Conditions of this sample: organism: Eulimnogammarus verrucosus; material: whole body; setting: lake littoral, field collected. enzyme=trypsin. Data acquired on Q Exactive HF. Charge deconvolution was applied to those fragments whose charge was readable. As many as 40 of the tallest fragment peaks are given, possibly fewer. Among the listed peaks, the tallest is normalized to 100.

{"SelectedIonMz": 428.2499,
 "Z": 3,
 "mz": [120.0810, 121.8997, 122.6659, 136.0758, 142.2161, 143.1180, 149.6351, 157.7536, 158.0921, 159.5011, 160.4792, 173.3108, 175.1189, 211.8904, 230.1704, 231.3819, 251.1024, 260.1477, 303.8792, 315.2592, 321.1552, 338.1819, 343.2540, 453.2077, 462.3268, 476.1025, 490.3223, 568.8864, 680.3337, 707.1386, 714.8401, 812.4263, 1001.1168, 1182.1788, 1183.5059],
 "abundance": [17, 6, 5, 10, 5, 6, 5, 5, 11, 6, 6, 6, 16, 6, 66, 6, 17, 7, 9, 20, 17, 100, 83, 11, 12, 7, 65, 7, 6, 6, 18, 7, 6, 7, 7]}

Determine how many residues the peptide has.
9 residues.

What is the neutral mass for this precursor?
Result 1281.728 Da; calc: (m/z − 1.00728) × 3.

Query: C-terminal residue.
Residue: arginine (R).

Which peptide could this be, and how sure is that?
(+229.16)-LFIGGLDYR - 0.99

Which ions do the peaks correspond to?
m/z 338.1819: y(2)
m/z 343.2540: b(1)
m/z 230.1704: cleaved tag
m/z 490.3223: b(2)
m/z 315.2592: a(1)
m/z 321.1552: y(2)-NH3
m/z 120.0810: imm F
m/z 175.1189: y(1)
m/z 462.3268: a(2)
m/z 453.2077: y(3)
m/z 158.0921: y(1)-NH3
m/z 136.0758: imm Y
m/z 680.3337: y(6)

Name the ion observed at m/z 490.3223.
The ion at m/z 490.3223 is b(2), corresponding to the first 2 residues (LF), charge 1+.